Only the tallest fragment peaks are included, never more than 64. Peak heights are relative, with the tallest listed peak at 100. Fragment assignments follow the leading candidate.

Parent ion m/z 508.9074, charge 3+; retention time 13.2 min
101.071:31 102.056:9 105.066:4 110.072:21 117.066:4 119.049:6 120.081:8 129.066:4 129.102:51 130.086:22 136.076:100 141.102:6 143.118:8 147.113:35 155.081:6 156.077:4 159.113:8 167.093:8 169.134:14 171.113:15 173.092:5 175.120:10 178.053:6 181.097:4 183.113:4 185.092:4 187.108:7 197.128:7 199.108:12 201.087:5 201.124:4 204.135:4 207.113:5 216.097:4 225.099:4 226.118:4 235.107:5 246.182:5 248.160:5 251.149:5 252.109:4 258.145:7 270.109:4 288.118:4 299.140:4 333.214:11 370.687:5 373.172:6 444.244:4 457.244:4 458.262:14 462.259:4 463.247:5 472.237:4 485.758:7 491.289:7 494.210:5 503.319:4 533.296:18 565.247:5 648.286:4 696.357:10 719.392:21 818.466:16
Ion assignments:
immonium Y	136.08
y1-H2O	129.10
y1	147.11
a1	101.07
y1-NH3	130.09
immonium H	110.07
y5	533.30
y3	333.21
y6	696.36
immonium E	102.06
int(SV-CO)	159.11
y5-H2O^2	258.15
int(SV)	187.11
int(AT-H2O)	155.08
b4	494.21
y2	246.18
int(AT)	173.09
b5	565.25
int(YA)	235.11
int(AE)	201.09
int(YA-CO)	207.11
b6-H2O	648.29
y4	462.26
b2-H2O	225.10
int(NH)	252.11
int(AES)	288.12
y4-H2O	444.24
b1	129.07
int(AES-H2O)	270.11
Putative peptide: [+57.0215]-ANNHATYYAESVK
Confidence: 75%
Lower-ranked matches: ANNH[+57.0215]ATYYAESVK (confidence 10%)
Positional isomers that this scan does not fully resolve.
Observed mass: 1523.700 Da

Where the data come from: Enzyme: trypsin. Fragmentation: HCD; instrument: Q Exactive HF.